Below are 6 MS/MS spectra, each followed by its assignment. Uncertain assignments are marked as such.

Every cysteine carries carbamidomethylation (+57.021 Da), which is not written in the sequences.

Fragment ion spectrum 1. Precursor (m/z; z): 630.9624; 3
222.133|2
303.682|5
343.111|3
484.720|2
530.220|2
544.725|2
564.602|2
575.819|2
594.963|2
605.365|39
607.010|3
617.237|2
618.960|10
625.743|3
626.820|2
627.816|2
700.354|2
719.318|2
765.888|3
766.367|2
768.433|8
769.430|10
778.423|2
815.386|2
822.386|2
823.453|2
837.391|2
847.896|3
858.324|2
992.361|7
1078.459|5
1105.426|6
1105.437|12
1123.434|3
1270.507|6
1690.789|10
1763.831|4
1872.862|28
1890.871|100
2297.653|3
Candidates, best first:
1. EACDQHGPDIYPK(hib)FK: long shot, 35%
Measured neutral mass: 1889.865 Da
Peak identities: 343.111 = b3-H2O | 575.819 = y9 2+ | 605.365 = y4 | 765.888 = y12 2+ | 768.433 = y5 | 837.391 = y13-NH3 2+ | 992.361 = b9-H2O | 1105.437 = b10-H2O | 1123.434 = b10 | 1690.789 = y13 | 1890.871 = precursor

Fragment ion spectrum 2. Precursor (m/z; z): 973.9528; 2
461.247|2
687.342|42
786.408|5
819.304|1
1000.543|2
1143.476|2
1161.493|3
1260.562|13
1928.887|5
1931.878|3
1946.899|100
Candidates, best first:
1. ATEEDGSEQK(hib)VPEATNR: toss-up, 40%
Measured neutral mass: 1945.891 Da
Peak identities: 461.247 = y4 | 687.342 = y6 | 786.408 = y7 | 819.304 = b8 | 1000.543 = y8 | 1143.476 = b10-H2O | 1161.493 = b10 | 1260.562 = b11 | 1946.899 = precursor

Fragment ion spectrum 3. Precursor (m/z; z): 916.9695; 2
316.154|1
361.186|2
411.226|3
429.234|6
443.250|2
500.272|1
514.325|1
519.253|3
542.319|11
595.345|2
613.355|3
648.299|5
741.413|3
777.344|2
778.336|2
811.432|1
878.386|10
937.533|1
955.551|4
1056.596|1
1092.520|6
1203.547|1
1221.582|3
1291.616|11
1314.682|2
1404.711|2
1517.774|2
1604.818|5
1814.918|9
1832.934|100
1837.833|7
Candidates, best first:
1. VESLIAQK(hib)TEESADAR: very likely, 90%
Measured neutral mass: 1831.924 Da
Peak identities: 316.154 = b3 | 361.186 = y3 | 411.226 = b4-H2O | 429.234 = b4 | 443.250 = int. ESLI | 514.325 = a5 | 519.253 = y5 | 542.319 = b5 | 595.345 = b6-H2O | 613.355 = b6 | 648.299 = y6 | 741.413 = b7 | 777.344 = y7 | 878.386 = y8 | 937.533 = b8-H2O | 955.551 = b8 | 1056.596 = b9 | 1092.520 = y9 | 1203.547 = y10-NH3 | 1291.616 = y11 | 1314.682 = b11 | 1404.711 = y12 | 1517.774 = y13 | 1604.818 = y14 | 1832.934 = precursor

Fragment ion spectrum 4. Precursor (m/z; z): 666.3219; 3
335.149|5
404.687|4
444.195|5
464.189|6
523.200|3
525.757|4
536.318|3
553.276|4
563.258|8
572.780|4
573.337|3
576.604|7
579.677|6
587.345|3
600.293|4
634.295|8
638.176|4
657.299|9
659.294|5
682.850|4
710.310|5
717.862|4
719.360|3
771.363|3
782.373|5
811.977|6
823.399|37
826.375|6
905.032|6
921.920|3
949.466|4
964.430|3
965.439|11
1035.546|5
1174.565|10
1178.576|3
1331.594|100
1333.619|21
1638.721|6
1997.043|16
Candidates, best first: no confident match
Measured neutral mass: 1995.944 Da

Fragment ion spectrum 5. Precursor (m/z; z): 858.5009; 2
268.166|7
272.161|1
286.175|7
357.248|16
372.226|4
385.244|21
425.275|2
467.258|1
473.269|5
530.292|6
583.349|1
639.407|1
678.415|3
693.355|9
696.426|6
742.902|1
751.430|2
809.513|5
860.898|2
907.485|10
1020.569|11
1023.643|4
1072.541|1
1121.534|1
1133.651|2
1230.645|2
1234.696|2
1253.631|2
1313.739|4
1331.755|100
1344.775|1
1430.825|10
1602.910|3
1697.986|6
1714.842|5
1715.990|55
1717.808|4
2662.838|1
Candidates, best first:
1. ITAVPTLLK(hib)YGTPQK: very likely, 90%
Measured neutral mass: 1714.987 Da
Peak identities: 268.166 = b3-H2O | 272.161 = int. TAV | 286.175 = b3 | 357.248 = a4 | 372.226 = y3 | 385.244 = b4 | 425.275 = int. PTLL | 473.269 = y4 | 530.292 = y5 | 583.349 = b6 | 639.407 = int. PTLLK(hib) | 678.415 = b7-H2O | 693.355 = y6 | 696.426 = b7 | 751.430 = y13 2+ | 809.513 = b8 | 907.485 = y7 | 1020.569 = y8 | 1023.643 = b9 | 1133.651 = y9 | 1234.696 = y10 | 1313.739 = y11-H2O | 1331.755 = y11 | 1344.775 = b12 | 1430.825 = y12 | 1602.910 = y14 | 1715.990 = precursor

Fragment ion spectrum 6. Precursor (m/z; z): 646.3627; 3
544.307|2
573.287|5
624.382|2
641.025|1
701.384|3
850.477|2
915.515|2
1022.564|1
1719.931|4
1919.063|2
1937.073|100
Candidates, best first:
1. VSIRPAPETAK(hib)KPEEAK: toss-up, 40%
Measured neutral mass: 1936.066 Da
Peak identities: 544.307 = y9 2+ | 573.287 = y5 | 624.382 = b6 | 701.384 = y6 | 850.477 = b8 | 915.515 = y7 | 1022.564 = b10 | 1719.931 = b15 | 1937.073 = precursor

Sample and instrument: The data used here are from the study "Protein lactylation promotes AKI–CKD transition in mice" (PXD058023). Species sampled: Mus musculus. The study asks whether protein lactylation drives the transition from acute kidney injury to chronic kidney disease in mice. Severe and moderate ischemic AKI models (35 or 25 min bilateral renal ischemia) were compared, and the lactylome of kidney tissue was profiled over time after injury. Protein digestion was performed with trypsin. Instrument = timsTOF Pro. Processing: isotope clusters collapsed and converted to charge 1; other peaks left as measured.